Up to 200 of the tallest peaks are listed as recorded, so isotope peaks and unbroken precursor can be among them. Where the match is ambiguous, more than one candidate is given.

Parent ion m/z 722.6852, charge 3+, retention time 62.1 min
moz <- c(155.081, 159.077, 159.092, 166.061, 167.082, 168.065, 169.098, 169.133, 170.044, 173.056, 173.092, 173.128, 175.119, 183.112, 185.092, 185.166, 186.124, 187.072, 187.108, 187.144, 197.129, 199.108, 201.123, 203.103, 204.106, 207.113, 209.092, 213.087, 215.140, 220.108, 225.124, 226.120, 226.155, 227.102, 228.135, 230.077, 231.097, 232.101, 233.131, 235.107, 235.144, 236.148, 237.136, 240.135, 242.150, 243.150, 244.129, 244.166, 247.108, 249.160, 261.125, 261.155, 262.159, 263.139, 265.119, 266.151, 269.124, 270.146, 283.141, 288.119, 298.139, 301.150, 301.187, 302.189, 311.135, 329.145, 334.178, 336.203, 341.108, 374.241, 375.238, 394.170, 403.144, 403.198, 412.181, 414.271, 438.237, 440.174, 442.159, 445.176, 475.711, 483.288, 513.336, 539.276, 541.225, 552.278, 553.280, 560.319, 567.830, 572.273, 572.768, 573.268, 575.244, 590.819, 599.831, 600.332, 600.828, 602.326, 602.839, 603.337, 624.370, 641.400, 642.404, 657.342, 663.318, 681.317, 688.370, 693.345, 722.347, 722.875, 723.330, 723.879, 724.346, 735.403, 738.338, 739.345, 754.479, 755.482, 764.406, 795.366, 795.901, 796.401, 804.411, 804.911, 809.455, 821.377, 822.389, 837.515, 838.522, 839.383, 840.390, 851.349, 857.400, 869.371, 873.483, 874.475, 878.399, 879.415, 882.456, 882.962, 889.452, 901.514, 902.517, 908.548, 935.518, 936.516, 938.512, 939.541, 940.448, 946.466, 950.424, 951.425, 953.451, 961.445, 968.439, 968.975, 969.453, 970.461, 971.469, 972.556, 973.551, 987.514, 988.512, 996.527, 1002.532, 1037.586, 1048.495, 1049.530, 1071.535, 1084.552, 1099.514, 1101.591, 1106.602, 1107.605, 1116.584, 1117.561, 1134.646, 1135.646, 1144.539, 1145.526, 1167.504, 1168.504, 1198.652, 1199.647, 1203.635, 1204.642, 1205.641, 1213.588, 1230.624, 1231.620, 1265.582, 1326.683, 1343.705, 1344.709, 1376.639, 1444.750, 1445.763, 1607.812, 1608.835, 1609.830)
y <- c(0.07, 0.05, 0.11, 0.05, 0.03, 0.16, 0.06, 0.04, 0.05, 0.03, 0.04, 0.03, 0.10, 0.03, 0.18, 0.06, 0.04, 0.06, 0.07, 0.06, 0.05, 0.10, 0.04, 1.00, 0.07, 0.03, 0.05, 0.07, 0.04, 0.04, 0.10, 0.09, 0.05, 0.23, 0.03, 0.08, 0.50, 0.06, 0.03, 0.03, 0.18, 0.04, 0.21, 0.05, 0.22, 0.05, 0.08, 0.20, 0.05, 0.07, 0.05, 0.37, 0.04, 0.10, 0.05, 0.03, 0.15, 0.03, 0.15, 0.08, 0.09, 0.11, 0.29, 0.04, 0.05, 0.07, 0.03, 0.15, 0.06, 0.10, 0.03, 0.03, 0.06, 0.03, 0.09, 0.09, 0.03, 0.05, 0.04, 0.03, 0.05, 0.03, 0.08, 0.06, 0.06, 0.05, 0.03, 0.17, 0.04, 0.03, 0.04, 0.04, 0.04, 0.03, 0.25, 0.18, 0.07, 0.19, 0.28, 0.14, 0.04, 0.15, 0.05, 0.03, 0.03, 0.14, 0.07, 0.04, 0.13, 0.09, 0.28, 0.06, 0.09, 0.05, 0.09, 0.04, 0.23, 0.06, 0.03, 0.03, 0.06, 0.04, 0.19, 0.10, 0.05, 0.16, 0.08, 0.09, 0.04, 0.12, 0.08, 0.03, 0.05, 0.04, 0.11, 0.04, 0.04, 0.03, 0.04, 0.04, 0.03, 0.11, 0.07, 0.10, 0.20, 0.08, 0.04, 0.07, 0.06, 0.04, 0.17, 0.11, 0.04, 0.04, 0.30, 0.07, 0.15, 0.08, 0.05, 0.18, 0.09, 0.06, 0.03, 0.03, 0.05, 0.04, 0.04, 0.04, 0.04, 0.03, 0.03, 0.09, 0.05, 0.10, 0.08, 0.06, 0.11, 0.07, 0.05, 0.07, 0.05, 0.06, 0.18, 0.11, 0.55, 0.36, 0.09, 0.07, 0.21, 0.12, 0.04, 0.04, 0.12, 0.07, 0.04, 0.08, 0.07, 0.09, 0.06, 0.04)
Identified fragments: a2 at 203.10; b2 at 231.10; y2 at 261.16; y9 at 1230.62; y12 2+ at 804.41; y4 at 560.32; y10 at 1343.71; y9 M+1 at 1231.62; imm W at 159.09; y6 at 873.48; y3 at 374.24; y12 2+ M+1 at 804.91; y12 at 1607.81; b3 at 288.12; y8 at 1116.58; y11 at 1444.75; y2-NH3 at 244.13; internal GDG at 230.08; internal GDGV at 329.15; a2 M+1 at 204.11; y11 M+1 at 1445.76; y9-NH3 at 1213.59; y10 M+1 at 1344.71; y5 at 688.37; b2-H2O at 213.09; b4 at 403.14; b2 M+1 at 232.10; b6-H2O at 541.23; y12-NH3 2+ at 795.90; y7 at 1002.53; y12-NH3 2+ M+1 at 796.40; y2 M+1 at 262.16; y14 2+ at 882.46; y14 2+ M+1 at 882.96; b16 2+ at 953.45; y10-NH3 at 1326.68; b5-H2O at 442.16
Call: TEGDGVYTLNNEK(+57.02)QWINK
Confidence: fair
Lower-ranked matches: TEGDGVYTLNNE(+57.02)KQWINK, speculative
The peaks do not settle the modification site.
Source protein: Haptoglobin (HP, P00738)
Organism: Homo sapiens
Precursor neutral mass: 2165.034 Da

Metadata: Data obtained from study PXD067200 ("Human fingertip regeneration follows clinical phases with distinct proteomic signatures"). The sample originates from Homo sapiens. Experimental condition: material: wound fluid; clinical group: fingertip amputation wound; treatment: silicone finger cap. Cleavage enzyme: trypsin. Data were collected on Q Exactive HF.